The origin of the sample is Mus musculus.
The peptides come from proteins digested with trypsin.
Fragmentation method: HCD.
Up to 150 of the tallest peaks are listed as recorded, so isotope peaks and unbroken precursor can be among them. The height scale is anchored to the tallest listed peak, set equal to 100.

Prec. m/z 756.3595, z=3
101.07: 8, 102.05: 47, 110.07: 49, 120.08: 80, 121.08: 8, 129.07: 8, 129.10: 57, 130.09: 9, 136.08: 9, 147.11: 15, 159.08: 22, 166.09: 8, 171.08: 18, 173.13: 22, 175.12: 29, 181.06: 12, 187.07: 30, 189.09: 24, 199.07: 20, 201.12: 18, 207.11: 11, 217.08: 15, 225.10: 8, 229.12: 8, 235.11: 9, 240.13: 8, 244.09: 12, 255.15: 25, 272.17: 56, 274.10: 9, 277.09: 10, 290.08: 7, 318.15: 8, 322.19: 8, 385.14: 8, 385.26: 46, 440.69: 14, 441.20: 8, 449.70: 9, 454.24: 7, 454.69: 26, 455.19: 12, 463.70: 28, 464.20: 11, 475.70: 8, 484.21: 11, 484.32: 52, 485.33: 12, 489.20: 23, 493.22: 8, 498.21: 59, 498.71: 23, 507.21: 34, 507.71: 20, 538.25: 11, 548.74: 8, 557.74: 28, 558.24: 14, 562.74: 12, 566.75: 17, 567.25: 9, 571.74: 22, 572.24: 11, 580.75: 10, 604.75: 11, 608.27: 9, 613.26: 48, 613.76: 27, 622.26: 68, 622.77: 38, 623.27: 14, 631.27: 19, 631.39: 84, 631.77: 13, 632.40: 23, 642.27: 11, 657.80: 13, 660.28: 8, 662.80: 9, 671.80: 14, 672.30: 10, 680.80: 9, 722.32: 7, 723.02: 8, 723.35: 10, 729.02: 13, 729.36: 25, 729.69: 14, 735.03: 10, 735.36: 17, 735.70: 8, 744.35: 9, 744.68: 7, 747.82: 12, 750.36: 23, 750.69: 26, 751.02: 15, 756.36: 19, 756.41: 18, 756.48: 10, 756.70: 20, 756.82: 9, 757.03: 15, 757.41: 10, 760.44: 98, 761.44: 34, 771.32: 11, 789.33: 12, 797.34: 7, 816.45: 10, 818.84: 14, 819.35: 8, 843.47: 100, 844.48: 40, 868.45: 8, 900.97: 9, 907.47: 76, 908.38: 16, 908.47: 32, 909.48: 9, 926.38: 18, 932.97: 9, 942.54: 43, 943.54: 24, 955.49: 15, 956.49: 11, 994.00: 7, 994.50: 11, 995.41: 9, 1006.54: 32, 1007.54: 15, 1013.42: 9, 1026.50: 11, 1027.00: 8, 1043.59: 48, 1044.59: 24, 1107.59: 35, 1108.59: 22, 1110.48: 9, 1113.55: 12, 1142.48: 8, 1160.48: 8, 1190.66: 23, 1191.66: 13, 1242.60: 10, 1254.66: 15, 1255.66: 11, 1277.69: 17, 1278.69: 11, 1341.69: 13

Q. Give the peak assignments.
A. 175.12 = y1 +R, 272.17 = y2 +P, 385.26 = y3 +L, 484.32 = y4 +V, 631.39 = y5 +F, 760.44 = y6 +E, 907.47 = y7 +M(ox), 454.24 = y7²⁺, 1006.54 = y8 +V, 1107.59 = y9 +T, 1254.66 = y10 +F, 1341.69 = y11 +S, 932.97 = y15²⁺, 217.08 = b2 +ES, 274.10 = b3 +G, 660.28 = b6 +EKE, 789.33 = b7 +E, 926.38 = b8 +H, 463.70 = b8²⁺, 1013.42 = b9 +S, 507.21 = b9²⁺, 1160.48 = b10 +F, 580.75 = b10²⁺, 631.27 = b11²⁺ +T, 680.80 = b12²⁺ +V, 818.84 = b14²⁺ +M(ox)E, 255.15 = y2-NH3, 843.47 = y7-CH4SO, 942.54 = y8-CH4SO, 1043.59 = y9-CH4SO, 1190.66 = y10-CH4SO, 1277.69 = y11-CH4SO, 900.97 = y15-CH4SO²⁺, 199.07 = b2-H2O, 385.14 = b4-H2O, 642.27 = b6-H2O, 771.32 = b7-H2O, 908.38 = b8-H2O, 454.69 = b8-H2O²⁺, 995.41 = b9-H2O, 498.21 = b9-H2O²⁺, 1142.48 = b10-H2O, 571.74 = b10-H2O²⁺, 622.26 = b11-H2O²⁺, 671.80 = b12-H2O²⁺, 102.05 = a1, 189.09 = a2, 735.03 = prec-CH4SO³⁺, 750.36 = prec-H2O³⁺, 756.36 = prec³⁺, 159.08 = int GE-CO, 173.13 = int TV-CO, 187.07 = int GE, 201.12 = int TV, 207.11 = int SF-CO, 225.10 = int HS, 235.11 = int SF, 277.09 = int M(ox)E, 110.07 = imm H, 120.08 = imm F, 121.08 = imm F+i, 455.19 = b8-H2O²⁺+i, 464.20 = b8²⁺+i, 485.33 = y4+i, 498.71 = b9-H2O²⁺+i, 507.71 = b9²⁺+i, 572.24 = b10-H2O²⁺+i, 622.77 = b11-H2O²⁺+i, 623.27 = b11-H2O²⁺+2i, 631.77 = b11²⁺+i, 632.40 = y5+i, 672.30 = b12-H2O²⁺+i, 735.36 = prec-CH4SO³⁺+i, 735.70 = prec-CH4SO³⁺+2i, 750.69 = prec-H2O³⁺+i, 751.02 = prec-H2O³⁺+2i, 756.70 = prec³⁺+i, 757.03 = prec³⁺+2i, 761.44 = y6+i, 819.35 = b14²⁺+i, 844.48 = y7-CH4SO+i, 908.47 = y7+i, 909.48 = y7+2i, 943.54 = y8-CH4SO+i, 1007.54 = y8+i, 1044.59 = y9-CH4SO+i, 1108.59 = y9+i, 1191.66 = y10-CH4SO+i, 1255.66 = y10+i, 1278.69 = y11-CH4SO+i

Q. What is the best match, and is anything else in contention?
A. ESGEKEEHSFTVM(ox)EFVLPR (near certain, 99%)

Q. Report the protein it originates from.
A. Murinoglobulin-1 (Mug1, P28665), residues 210 to 228.

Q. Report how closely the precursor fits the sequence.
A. The calculated m/z is 756.3598, so the error is -0.4 ppm.

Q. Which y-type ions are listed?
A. y1, y2, y3, y4, y5, y6, y7, y8, y9, y10, y11 and y15.

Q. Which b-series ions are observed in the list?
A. b2, b3, b6, b7, b8, b9, b10, b11, b12 and b14.